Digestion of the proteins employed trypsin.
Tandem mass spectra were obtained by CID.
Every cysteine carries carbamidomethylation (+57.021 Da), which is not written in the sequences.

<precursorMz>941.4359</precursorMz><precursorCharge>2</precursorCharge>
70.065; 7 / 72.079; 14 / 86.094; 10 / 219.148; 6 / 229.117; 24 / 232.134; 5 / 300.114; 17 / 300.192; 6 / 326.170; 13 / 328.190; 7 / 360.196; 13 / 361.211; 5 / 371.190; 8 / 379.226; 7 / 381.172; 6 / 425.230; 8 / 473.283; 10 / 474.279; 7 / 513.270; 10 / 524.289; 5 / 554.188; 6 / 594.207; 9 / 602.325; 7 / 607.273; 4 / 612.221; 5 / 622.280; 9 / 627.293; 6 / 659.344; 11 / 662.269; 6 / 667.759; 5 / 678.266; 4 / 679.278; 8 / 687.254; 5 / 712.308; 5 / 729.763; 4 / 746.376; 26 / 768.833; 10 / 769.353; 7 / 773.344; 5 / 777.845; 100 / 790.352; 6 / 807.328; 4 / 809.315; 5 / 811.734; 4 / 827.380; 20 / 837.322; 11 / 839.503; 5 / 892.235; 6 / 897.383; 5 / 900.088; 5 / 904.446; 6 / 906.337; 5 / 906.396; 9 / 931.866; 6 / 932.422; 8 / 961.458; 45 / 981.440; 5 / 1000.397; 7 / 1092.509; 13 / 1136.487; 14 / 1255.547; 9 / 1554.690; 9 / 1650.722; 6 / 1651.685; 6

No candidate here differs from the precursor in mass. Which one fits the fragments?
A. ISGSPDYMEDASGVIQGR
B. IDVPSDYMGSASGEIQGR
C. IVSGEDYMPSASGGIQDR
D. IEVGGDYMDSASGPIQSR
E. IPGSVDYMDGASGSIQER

Candidate B, IDVPSDYMGSASGEIQGR.

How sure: near certain
Explained peaks: 70.07 -> Imm-P, 72.08 -> Imm-V, 86.09 -> Imm-L/I, 229.12 -> b2+, 300.19 -> a3+, 328.19 -> b3+, 360.20 -> y3+, 371.19 -> internal EIQ, 473.28 -> y4+, 602.33 -> y5+, 627.29 -> b6+, 659.34 -> y6+, 746.38 -> y7+, 768.83 -> y15-H2O++, 777.85 -> y15++, 790.35 -> b7+, 827.38 -> y16++, 904.45 -> y9+, 932.42 -> precursor-H2O++, 961.46 -> y10+, 1092.51 -> y11+, 1136.49 -> b11+, 1554.69 -> y15+, 1650.72 -> b16+